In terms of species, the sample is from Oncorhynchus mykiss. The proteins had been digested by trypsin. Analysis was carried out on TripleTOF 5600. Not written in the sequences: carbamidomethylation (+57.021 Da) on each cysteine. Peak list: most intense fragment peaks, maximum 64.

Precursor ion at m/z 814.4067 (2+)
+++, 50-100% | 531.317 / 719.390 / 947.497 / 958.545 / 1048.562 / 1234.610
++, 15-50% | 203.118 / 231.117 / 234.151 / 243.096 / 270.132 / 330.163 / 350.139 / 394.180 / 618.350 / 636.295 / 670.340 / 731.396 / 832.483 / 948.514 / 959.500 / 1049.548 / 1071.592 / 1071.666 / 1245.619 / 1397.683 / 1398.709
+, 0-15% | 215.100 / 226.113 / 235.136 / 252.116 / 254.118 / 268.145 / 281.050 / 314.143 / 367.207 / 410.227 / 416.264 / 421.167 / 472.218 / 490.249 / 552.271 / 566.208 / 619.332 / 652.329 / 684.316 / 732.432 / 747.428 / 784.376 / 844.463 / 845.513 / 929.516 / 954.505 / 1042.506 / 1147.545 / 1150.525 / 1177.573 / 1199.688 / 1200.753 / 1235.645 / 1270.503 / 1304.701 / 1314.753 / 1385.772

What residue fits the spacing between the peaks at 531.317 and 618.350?
The residue mass of serine (S) is 87.032, which matches the gap of 87.033.

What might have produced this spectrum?
MVYWTDITSPSISK (0.99)

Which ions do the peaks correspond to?
a2	203.118
b2	231.117
b3	394.180
y5	531.317
y6	618.350
y7	719.390
y8	832.483
y9	947.497
y10	1048.562
y11	1234.610
y12	1397.683

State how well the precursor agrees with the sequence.
Taking 814.4054 as the calculated m/z, the error equals +1.5 ppm.

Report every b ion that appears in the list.
b2 and b3.